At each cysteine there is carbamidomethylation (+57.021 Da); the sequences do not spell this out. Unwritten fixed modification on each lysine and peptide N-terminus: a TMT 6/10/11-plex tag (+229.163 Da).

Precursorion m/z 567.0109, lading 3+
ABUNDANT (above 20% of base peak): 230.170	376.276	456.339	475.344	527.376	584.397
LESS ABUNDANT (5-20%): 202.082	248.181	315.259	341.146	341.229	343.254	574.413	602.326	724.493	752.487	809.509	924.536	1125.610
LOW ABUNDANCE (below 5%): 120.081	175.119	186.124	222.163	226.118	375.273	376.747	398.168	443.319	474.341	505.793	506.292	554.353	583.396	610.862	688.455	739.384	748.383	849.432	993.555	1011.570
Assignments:
int(SN) 202.082
int(AGP) 226.118
intact tag 230.170
a1 315.259
int(PAGD) 341.146
b1 343.254
y1 376.276
b2 456.339
y2 475.344
b3 527.376
y3 574.413
b4 584.397
y4 688.455
a6 724.493
b6 752.487
b7 809.509
b8 924.536
b9-H2O 993.555
b9 1011.570
b10 1125.610
Rank 1: ILAGPAGDSNVVK 99%
Mods: only the fixed ones | Elemental formula: C70[13C]8H133N17[15N]2O22 | Calculated mass: 1698.0082 Da | Mass error: +1.6 ppm | Intensity explained: 82% | Bond coverage: 11 of 12 | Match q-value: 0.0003 | Organism: Homo sapiens | Neutral mass: 1698.011 Da | Order not fixed by the main ion series: P5-A6

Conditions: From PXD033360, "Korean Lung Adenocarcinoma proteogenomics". Taxonomy: Homo sapiens. Digestion was done with trypsin. MS/MS on Q Exactive, fragmentation by HCD.